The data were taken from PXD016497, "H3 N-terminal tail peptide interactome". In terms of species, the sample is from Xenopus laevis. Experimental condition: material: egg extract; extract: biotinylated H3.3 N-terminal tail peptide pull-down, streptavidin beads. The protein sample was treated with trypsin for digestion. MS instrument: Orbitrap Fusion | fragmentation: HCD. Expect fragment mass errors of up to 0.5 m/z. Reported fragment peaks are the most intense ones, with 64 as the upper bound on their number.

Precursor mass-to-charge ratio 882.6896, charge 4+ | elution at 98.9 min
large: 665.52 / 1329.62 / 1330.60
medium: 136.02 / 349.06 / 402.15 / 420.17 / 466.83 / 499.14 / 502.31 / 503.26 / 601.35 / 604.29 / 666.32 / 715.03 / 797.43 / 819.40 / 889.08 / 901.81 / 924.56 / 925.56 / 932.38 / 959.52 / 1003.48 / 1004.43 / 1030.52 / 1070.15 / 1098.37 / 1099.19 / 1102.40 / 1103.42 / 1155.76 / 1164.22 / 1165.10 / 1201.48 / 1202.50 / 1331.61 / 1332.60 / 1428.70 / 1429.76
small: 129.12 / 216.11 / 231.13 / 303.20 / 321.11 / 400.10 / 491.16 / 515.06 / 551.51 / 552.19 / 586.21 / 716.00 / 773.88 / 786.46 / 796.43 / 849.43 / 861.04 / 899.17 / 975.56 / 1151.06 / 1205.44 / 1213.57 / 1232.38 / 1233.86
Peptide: MSSQGISQIAVVMGSCTAGGAYVPAMADESIIVRK
Est. probability: 99%
PTMs: none
Theoretical neutral mass: 3526.7292 Da
Mass error: +0.0 ppm
Matched intensity: 64%
Bonds covered: 18 of 34
Order not fixed by the main ion series: M1-G5, S7-Q8, M13-G14, S15-A18, G19-A21, A25-M26, D28-I31, R34-K35
Annotated peaks: y2 +RK (303.20) | y3 +V (402.15) | y4 +I (515.06) | y8 (959.52) | y9 +A (1030.52) | y11 +AM (1232.38) | y12 +P (1329.62) | y12(2+) (665.52) | y13 +V (1428.70) | y13(2+) (715.03) | y14(2+) +Y (796.43) | y17(2+) +GGA (889.08) | y21(2+) (1070.15) | y23(2+) +MG (1164.22) | y24(2+) +V (1213.57) | b5 (491.16) | b6 +I (604.29) | b8 +SQ (819.40) | b9 +I (932.38) | b9(2+) (466.83) | b10 +A (1003.48) | b10(2+) (502.31) | b11 +V (1102.40) | b12 +V (1201.48) | y1-H2O (129.12) | b6-H2O (586.21) | y18(2+) or b20-H2O(2+) (924.56) | Imm-Y (136.02) | b11+i (1103.42) | b12+i (1202.50) | y12+i (1330.60) | y13+i (1429.76)